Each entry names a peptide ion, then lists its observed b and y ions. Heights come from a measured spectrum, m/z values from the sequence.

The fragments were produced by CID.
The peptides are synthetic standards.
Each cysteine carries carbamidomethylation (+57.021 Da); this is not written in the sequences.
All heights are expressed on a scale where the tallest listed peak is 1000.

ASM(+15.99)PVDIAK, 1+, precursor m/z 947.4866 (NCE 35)
306.112 32 = b3, 331.234 91 = y3, 403.165 3 = b4, 446.261 235 = y4, 502.233 74 = b5, 545.329 9 = y5
617.260 178 = b6, 642.382 1000 = y6, 730.344 334 = b7, 789.417 102 = y7, 801.381 206 = b8, 876.450 23 = y8

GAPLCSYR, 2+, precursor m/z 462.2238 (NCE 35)
175.119 48 = y1, 226.119 106 = b3, 293.126 2 = y4^2, 338.182 114 = y2, 339.203 281 = b4, 349.668 7 = y5^2
425.214 326 = y3, 433.713 26 = y7^2, 499.233 250 = b5, 585.245 980 = y4, 586.265 385 = b6, 698.329 270 = y5
749.329 86 = b7, 795.382 1000 = y6, 866.419 1 = y7

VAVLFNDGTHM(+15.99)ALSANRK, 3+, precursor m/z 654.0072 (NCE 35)
209.132 1 = y3^2, 270.181 70 = b3, 288.167 4 = y5^2, 303.214 5 = y2, 344.709 8 = y6^2, 380.227 4 = y7^2
383.265 36 = b4, 417.257 12 = y3, 453.745 7 = y8^2, 488.294 15 = y4, 522.274 32 = y9^2, 527.769 10 = b10^2
530.334 29 = b5, 572.798 15 = y10^2, 575.326 38 = y5, 601.287 85 = b11^2, 601.309 85 = y11^2, 644.377 137 = b6
658.822 12 = y12^2, 688.410 18 = y6, 693.348 7 = b13^2, 715.844 299 = y13^2, 736.864 9 = b14^2, 759.404 27 = b7
759.447 27 = y7, 772.382 14 = b15^2, 789.378 1000 = y14^2, 816.425 9 = b8, 829.404 8 = b16^2, 845.920 752 = y15^2
895.454 448 = y16^2, 906.483 14 = y8, 907.454 20 = b17^2, 917.473 12 = b9, 930.973 88 = y17^2, 1043.542 6 = y9
1054.532 1 = b10, 1144.589 1 = y10, 1201.567 6 = b11, 1201.611 6 = y11, 1272.604 1 = b12, 1316.638 1 = y12
1385.688 1 = b13